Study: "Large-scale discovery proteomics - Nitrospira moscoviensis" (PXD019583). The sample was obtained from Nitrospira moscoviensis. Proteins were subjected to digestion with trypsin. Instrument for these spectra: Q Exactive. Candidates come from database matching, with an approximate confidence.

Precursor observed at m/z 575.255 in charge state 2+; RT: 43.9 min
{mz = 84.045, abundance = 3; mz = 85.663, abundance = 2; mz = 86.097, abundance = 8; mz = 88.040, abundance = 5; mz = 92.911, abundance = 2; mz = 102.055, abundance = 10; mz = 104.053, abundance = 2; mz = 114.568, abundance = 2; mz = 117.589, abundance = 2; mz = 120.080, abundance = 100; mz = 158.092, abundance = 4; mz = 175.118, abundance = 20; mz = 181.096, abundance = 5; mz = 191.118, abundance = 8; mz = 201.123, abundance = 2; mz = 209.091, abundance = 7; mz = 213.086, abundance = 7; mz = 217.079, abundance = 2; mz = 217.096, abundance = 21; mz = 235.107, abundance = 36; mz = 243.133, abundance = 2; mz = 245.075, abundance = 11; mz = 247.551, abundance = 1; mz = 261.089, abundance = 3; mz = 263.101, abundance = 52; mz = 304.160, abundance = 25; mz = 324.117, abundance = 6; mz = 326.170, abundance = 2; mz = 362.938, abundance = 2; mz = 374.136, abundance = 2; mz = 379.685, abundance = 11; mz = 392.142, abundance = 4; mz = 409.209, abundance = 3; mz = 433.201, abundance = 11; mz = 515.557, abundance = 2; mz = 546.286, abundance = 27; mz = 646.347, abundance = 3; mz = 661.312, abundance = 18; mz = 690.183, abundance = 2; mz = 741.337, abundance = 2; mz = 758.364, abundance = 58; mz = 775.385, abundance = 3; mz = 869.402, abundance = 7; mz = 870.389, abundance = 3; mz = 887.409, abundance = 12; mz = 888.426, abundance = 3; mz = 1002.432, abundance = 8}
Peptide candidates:
#1 FDEPDLEER | 0.99
Modified residues: none; Theoretical neutral mass: 1148.4986 Da; Backbone bonds with an ion: 8 of 8; Protein match: Elongation factor P (efp, A0A0K2GC09); Location: 60-68; Species: Nitrospira moscoviensis; Measured neutral mass: 1148.495 Da; Residues whose order the peaks leave open: none
Assignments:
{mz = 84.045, abundance = 3, annotation = Imm-E-H2O; mz = 85.663, abundance = 2, annotation = unknown; mz = 86.097, abundance = 8, annotation = Imm-L/I; mz = 88.040, abundance = 5, annotation = Imm-D; mz = 92.911, abundance = 2, annotation = unknown; mz = 102.055, abundance = 10, annotation = Imm-E; mz = 104.053, abundance = 2, annotation = unknown; mz = 114.568, abundance = 2, annotation = unknown; mz = 117.589, abundance = 2, annotation = unknown; mz = 120.080, abundance = 100, annotation = Imm-F; mz = 158.092, abundance = 4, annotation = y1-NH3; mz = 175.118, abundance = 20, annotation = y1; mz = 181.096, abundance = 5, annotation = unknown; mz = 191.118, abundance = 8, annotation = unknown; mz = 201.123, abundance = 2, annotation = unknown; mz = 209.091, abundance = 7, annotation = unknown; mz = 213.086, abundance = 7, annotation = internal-PD; mz = 217.079, abundance = 2, annotation = internal-DE-CO; mz = 217.096, abundance = 21, annotation = unknown; mz = 235.107, abundance = 36, annotation = a2; mz = 243.133, abundance = 2, annotation = internal-LE; mz = 245.075, abundance = 11, annotation = internal-DE; mz = 247.551, abundance = 1, annotation = unknown; mz = 261.089, abundance = 3, annotation = unknown; mz = 263.101, abundance = 52, annotation = b2; mz = 304.160, abundance = 25, annotation = y2; mz = 324.117, abundance = 6, annotation = unknown; mz = 326.170, abundance = 2, annotation = internal-PDL; mz = 362.938, abundance = 2, annotation = unknown; mz = 374.136, abundance = 2, annotation = b3-H2O; mz = 379.685, abundance = 11, annotation = y6 2+; mz = 392.142, abundance = 4, annotation = b3; mz = 409.209, abundance = 3, annotation = unknown; mz = 433.201, abundance = 11, annotation = y3; mz = 515.557, abundance = 2, annotation = unknown; mz = 546.286, abundance = 27, annotation = y4; mz = 646.347, abundance = 3, annotation = unknown; mz = 661.312, abundance = 18, annotation = y5; mz = 690.183, abundance = 2, annotation = unknown; mz = 741.337, abundance = 2, annotation = y6-NH3; mz = 758.364, abundance = 58, annotation = y6; mz = 775.385, abundance = 3, annotation = unknown; mz = 869.402, abundance = 7, annotation = y7-H2O; mz = 870.389, abundance = 3, annotation = unknown; mz = 887.409, abundance = 12, annotation = y7; mz = 888.426, abundance = 3, annotation = unknown; mz = 1002.432, abundance = 8, annotation = y8}